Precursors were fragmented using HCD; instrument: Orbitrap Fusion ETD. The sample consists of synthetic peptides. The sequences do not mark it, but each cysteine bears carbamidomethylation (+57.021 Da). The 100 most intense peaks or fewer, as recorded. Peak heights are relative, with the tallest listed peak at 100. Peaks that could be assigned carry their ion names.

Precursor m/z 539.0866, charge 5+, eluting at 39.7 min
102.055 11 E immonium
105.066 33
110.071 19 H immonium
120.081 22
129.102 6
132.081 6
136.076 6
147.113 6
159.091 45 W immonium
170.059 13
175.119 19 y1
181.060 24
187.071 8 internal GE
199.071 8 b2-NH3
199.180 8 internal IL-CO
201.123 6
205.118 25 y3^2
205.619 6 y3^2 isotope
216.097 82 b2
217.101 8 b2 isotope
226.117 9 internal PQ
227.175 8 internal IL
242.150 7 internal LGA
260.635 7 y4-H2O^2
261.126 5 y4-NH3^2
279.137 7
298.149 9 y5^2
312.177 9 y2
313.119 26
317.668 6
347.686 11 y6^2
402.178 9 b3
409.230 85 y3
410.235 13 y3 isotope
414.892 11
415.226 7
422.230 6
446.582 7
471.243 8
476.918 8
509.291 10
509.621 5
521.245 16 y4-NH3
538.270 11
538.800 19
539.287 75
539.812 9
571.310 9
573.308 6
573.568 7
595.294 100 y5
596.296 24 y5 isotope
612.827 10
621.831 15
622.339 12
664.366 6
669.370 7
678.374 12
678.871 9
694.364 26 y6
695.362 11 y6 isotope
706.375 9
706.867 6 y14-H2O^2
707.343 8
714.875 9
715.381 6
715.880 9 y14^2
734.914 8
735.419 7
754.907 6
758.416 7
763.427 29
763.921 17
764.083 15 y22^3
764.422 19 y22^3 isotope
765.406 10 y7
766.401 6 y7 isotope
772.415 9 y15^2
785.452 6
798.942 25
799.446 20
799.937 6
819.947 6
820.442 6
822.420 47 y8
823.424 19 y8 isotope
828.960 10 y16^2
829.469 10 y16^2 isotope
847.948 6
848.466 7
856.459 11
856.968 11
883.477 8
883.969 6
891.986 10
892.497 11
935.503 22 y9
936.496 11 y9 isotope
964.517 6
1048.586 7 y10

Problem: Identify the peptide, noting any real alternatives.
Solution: SQWPQSAHILLGSHTLLGAVGEPHR
Confidence: confident, 99%
Close rivals: none found